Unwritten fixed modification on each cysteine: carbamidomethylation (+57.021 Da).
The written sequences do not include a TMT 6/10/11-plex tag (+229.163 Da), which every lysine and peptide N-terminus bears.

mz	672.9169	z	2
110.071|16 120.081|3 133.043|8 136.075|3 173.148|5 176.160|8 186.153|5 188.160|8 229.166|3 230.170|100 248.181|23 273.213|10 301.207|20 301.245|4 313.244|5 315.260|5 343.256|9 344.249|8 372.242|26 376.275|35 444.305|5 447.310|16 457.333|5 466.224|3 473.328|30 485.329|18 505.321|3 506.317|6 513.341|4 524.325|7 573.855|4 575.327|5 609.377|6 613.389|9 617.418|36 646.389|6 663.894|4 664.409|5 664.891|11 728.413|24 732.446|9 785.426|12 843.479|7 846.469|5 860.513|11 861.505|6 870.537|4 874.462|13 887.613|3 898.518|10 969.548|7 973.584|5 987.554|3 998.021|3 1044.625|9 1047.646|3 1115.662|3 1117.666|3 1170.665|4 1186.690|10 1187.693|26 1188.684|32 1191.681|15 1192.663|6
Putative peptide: AAIQDGLAK (prob. 99%)
Elemental formula: C54[13C]8H107N13[15N]2O17
Precursor mass error: +1.0 ppm
Share of listed intensity explained: 53%
Protein match: Secretogranin-3 (SCG3, Q8WXD2)
Position in protein: 234-242
Neutral mass: 1343.819 Da
Ions assigned: 376.275: y1; 447.310: y2; 617.418: y4; 732.446: y5; 860.513: y6; 973.584: y7; 1044.625: y8; 301.207: b1; 372.242: b2; 485.329: b3; 613.389: b4; 728.413: b5; 785.426: b6; 898.518: b7; 969.548: b8; 843.479: y6-NH3; 273.213: a1; 344.249: a2; 457.333: a3; 664.409: parent-NH3^2; 230.170: cleaved tag

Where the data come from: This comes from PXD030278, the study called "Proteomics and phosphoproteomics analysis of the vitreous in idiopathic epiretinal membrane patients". This one is from Homo sapiens. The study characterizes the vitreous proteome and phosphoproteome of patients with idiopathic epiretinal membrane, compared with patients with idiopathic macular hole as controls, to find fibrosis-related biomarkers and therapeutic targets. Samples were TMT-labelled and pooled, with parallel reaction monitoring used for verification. The sample: material: vitreous humor. Proteins were subjected to digestion with trypsin. Data were collected with HCD fragmentation on Orbitrap Exploris 480.